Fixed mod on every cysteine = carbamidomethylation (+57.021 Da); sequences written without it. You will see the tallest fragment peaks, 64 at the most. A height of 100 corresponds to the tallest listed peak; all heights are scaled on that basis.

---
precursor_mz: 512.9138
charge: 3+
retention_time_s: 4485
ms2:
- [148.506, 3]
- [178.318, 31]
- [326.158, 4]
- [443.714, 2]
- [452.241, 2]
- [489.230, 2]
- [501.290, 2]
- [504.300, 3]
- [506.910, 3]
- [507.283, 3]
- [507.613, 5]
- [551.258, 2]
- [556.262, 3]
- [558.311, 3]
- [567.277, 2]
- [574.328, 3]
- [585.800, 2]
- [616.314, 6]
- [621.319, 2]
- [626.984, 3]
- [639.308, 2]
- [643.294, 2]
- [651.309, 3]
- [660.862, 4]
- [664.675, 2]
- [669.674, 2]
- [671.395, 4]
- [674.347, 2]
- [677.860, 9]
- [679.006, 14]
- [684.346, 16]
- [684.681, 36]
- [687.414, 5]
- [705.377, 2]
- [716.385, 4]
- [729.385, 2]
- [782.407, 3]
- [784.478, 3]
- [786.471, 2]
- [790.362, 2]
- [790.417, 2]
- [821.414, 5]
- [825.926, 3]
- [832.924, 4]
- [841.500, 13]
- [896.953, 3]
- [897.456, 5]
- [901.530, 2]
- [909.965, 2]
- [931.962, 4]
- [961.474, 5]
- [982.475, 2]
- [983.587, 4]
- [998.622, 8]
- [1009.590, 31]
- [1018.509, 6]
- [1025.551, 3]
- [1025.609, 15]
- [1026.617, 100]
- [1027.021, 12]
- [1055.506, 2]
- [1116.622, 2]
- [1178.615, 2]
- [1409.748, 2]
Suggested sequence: QSWHSFIPYTDR
Conf.: 85%
Monoisotopic mass: 1535.7157 Da
Error: +2.5 ppm
Matched intensity: 5%
Bonds covered: 4 of 11
Order not fixed by the main ion series: Q1-H4, P8-R12
Peaks accounted for: 326.158 -> y5++, 443.714 -> b7++, 506.910 -> prec-H2O+++, 556.262 -> c4, 643.294 -> c5, 651.309 -> y5, 790.362 -> c6, 982.475 -> z8

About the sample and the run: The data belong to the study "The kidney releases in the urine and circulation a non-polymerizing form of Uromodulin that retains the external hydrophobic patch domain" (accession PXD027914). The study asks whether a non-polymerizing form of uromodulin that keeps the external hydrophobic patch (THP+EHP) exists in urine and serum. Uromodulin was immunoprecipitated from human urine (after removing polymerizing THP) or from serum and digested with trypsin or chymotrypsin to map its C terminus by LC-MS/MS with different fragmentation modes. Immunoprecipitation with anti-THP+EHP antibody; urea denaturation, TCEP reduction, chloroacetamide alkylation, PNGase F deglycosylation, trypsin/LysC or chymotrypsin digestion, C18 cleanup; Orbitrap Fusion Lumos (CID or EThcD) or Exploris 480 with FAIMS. Sample conditions: organism: Homo sapiens; method: Orbitrap Fusion Lumos, trypsin digest, EThcD. The enzyme used for digestion was trypsin. Fragmented by EThcD.